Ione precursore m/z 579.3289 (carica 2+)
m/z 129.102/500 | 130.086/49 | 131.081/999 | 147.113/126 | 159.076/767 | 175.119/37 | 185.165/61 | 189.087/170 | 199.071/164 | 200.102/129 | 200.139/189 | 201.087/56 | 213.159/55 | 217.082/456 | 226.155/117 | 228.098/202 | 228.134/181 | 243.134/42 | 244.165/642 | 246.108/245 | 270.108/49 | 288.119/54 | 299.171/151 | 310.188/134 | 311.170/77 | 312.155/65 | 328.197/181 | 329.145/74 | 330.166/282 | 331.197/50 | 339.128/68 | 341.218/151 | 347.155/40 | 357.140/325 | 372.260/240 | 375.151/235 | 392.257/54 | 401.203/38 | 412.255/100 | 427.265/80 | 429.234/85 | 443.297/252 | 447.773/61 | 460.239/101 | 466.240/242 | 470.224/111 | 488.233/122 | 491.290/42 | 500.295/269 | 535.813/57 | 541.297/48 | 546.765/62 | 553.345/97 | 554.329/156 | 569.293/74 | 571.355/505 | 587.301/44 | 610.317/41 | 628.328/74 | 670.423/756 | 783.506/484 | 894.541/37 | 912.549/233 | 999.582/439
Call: SASELVQAKPK 99%
Mods: none | Elemental formula: C50H88N14O17 | Calculated mass: 1156.6452 Da | Mass error: -1.7 ppm | Explained intensity: 91% | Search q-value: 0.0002 | Species: Marchantia polymorpha | Precursor neutral mass: 1156.643 Da | Termini: one end was not made by the enzyme
Marked peaks:
131.081 a2
159.076 b2
670.423 y6
244.165 y2
571.355 y5
129.102 y1-H2O
783.506 y7
217.082 int. SE
999.582 y9
357.140 b4-H2O
330.166 int. SEL
500.295 y9++
443.297 y4
246.108 b3
372.260 y3
375.151 b4
912.549 y8
228.098 b3-H2O
200.139 int. AK
328.197 int. QAK
228.134 int. VQ
189.087 int. SE-CO
199.071 int. SE-H2O
554.329 y5-NH3
299.171 int. VQA
341.218 int. LVQ
200.102 int. QA
147.113 y1
488.233 b5
226.155 y2-H2O
470.224 b5-H2O
460.239 a5
412.255 int. LVQA
429.234 int. SELV
427.265 int. VQAK
569.293 b6-H2O
312.155 int. SEL-H2O
185.165 int. LV-CO
447.773 y8-H2O++
535.813 y10++
213.159 int. LV
392.257 y7++
288.119 int. ASE
130.086 y1-NH3
270.108 int. ASE-H2O
587.301 b6
491.290 y9-H2O++
243.134 int. EL
347.155 a4
401.203 int. ASEL
894.541 y8-H2O

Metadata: The sample material stems from Marchantia polymorpha. Proteins were proteolysed with trypsin. Note that the data were acquired on Orbitrap Exploris 480 with HCD fragmentation.